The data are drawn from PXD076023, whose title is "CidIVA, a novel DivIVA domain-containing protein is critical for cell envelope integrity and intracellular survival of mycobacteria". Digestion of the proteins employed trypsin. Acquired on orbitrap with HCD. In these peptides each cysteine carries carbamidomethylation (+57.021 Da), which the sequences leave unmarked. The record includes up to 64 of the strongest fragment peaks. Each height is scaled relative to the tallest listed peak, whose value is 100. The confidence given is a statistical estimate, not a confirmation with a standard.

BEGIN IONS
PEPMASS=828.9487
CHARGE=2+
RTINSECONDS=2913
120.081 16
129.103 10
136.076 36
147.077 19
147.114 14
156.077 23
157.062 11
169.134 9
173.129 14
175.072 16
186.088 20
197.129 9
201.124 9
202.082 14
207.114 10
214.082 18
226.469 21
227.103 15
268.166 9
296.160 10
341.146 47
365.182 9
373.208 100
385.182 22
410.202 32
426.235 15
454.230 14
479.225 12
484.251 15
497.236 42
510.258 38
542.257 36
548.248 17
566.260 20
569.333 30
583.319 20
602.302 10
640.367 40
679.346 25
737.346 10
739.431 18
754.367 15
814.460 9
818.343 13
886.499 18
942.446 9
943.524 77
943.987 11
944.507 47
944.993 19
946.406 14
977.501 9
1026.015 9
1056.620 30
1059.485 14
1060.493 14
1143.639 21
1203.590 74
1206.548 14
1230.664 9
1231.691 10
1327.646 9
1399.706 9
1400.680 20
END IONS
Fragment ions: 120.08 (immonium F), 129.10 (y(1)-H2O+), 147.11 (y(1)+), 268.17 (internal VAP), 296.16 (b(3)-NH3+), 373.21 (y(3)+), 410.20 (b(4)-NH3+), 497.24 (b(5)-NH3+), 569.33 (y(5)+), 640.37 (y(6)+), 739.43 (y(7)+), 754.37 (b(8)-NH3+), 886.50 (y(8)+), 943.52 (y(9)+), 1056.62 (y(10)+), 1143.64 (y(11)+), 1230.66 (y(12)+)
Candidate: QLANSSIGFVAPVPEK [confident, 99%]
Modifications: none; Chemical formula: C75H121N19O23; Monoisotopic mass: 1655.8883 Da; Error: -3.3 ppm; Cleavages seen: 10 of 15; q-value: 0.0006; Observed mass: 1655.883 Da; Order taken from the database: Q1-N4, P12-V13, P14-E15